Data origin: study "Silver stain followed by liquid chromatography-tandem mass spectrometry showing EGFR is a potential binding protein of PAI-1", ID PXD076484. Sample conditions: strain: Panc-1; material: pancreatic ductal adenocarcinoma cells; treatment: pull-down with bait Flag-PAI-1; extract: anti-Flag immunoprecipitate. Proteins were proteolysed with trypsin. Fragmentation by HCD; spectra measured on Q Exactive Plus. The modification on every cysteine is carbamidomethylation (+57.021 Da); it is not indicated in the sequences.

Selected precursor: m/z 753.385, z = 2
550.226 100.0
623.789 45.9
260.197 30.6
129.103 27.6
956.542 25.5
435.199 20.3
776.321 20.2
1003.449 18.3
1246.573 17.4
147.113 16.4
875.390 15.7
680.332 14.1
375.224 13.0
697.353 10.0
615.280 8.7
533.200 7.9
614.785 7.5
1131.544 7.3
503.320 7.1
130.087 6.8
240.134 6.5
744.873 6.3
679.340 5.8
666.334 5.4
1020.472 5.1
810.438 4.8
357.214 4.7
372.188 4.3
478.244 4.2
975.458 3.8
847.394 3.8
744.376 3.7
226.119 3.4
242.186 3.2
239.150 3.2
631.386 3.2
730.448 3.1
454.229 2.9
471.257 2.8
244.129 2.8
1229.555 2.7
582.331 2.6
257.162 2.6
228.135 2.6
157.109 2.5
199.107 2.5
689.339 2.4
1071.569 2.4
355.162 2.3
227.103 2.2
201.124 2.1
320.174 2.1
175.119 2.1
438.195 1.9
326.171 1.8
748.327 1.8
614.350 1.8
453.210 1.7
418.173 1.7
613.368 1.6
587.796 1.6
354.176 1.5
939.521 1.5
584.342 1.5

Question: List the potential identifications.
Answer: RYDDPEVQKDIK
Certainty: 99%

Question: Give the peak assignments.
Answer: 129.103 (y1-18); 130.087 (y1-17); 147.113 (y1); 199.107 (int. PE-28); 227.103 (int. PE); 228.135 (int. VQ); 242.186 (y2-18); 244.129 (int. KD); 257.162 (int. QK); 260.197 (y2); 320.174 (b2); 326.171 (int. PEV); 357.214 (y3-18); 372.188 (int. QKD); 375.224 (y3); 418.173 (b3-17); 435.199 (b3); 438.195 (b7^2); 454.229 (int. PEVQ); 471.257 (int. VQKD); 503.320 (y4); 533.200 (b4-17); 550.226 (b4); 613.368 (y5-18); 614.350 (y5-17); 614.785 (b10-18^2); 615.280 (b10-17^2); 623.789 (b10^2); 666.334 (y11-18^2); 680.332 (b11^2); 697.353 (int. PEVQKD); 730.448 (y6); 744.376 (parent-18^2); 744.873 (parent-17^2); 748.327 (a6); 776.321 (b6); 847.394 (a7); 875.390 (b7); 939.521 (y8-17); 956.542 (y8); 975.458 (a8); 1003.449 (b8); 1071.569 (y9); 1131.544 (b9); 1229.555 (b10-17); 1246.573 (b10)

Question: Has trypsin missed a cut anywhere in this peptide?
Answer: It contains 2, located after R1 and K9.

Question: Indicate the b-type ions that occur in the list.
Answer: b2, b3, b4, b6, b7, b8, b9, b10 and b11.

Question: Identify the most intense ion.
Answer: You are looking at b4 at m/z 550.226, which corresponds to the first 4 residues (RYDD), charge 1+.

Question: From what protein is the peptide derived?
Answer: Stress-70 protein, mitochondrial (HSPA9, P38646), residues 127 to 138.